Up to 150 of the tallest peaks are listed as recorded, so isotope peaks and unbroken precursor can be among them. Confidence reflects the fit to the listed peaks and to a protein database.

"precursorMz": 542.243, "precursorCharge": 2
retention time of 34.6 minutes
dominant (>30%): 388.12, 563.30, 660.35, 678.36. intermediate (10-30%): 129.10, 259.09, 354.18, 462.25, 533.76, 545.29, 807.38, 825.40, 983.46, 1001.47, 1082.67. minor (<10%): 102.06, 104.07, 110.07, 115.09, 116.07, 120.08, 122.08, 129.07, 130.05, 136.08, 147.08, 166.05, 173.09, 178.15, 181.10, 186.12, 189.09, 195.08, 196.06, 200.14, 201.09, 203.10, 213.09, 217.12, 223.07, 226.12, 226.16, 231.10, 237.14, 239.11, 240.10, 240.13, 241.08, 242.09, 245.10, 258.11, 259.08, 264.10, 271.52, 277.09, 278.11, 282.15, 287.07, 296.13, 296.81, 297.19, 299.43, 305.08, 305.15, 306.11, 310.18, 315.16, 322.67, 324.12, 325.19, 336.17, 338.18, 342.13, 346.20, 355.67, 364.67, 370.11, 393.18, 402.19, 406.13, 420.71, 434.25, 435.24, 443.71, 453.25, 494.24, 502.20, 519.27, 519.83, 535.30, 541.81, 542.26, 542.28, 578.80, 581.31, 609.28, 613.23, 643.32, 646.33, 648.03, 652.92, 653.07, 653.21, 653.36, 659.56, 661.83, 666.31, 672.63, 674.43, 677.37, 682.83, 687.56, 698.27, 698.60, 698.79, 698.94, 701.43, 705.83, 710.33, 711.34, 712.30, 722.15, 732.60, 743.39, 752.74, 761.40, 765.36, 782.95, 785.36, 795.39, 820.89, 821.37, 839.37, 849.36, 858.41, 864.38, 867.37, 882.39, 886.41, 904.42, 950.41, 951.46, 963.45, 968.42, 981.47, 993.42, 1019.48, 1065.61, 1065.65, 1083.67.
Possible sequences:
#1 EEM(ox)PQVHTP (confidence 99%)
Modified residues: oxidation on M3
Elemental formula: C45H70N12O17S
Explained intensity: 61%
Source protein: DNA replication licensing factor MCM3 (MCM3, P25205)
Location: 715-723
Observed mass: 1082.471 Da
Order taken from the database: none
Fragment matches:
y1: 116.07
y2: 217.12
y3: 354.18
y4: 453.25
y5: 581.31
y6: 678.36
y7: 825.40
b2: 259.09
b3: 406.13
b7: 867.37
b8: 968.42
y3-H2O: 336.17
y4-H2O: 435.24
y5-H2O: 563.30
y5-H2O++: 282.15
y6-H2O: 660.35
y7-CH4SO: 761.40
y7-H2O: 807.38
b2-H2O: 241.08
b3-CH4SO: 342.13
b3-H2O: 388.12
b5-H2O: 613.23
b6-CH4SO: 666.31
b6-H2O: 712.30
b7-H2O: 849.36
b8-CH4SO: 904.42
b8-H2O: 950.41
a1: 102.06
a2: 231.10
a7: 839.37
internal-PQ: 226.12
internal-VH: 237.14
internal-HT: 239.11
internal-M(ox)P: 245.10
internal-EM(ox)-H2O: 259.08
internal-EM(ox): 277.09
internal-PQV: 325.19
internal-VHT: 338.18
internal-PQVH: 462.25
internal-EM(ox)PQ: 502.20
immonium H: 110.07
b2-H2O iso1: 242.09

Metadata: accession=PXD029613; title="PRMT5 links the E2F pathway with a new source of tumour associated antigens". The sample comes from Homo sapiens. Recorded for this sample: strain: HCT116; material: colon cancer cells. Enzyme: none (no digestion step). Measurements were performed with Orbitrap Fusion Lumos as the instrument.